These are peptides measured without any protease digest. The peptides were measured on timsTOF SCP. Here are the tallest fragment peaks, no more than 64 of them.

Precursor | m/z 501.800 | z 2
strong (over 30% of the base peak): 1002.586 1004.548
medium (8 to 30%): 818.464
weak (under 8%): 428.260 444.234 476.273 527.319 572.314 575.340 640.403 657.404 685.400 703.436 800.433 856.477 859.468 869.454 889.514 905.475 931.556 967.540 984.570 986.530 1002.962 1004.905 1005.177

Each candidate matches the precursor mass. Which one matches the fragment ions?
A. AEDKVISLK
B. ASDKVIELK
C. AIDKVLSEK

Best fit: C
For the b and y ions, the match counts are 2 for A, 2 for B and 8 for C.

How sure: very high
Annotated peaks:
mz,ion
476.27,y4+
527.32,b5+
575.34,y5+
640.40,b6+
703.44,y6+
818.46,y7+
856.48,b8+
931.56,y8+
1002.59,precursor+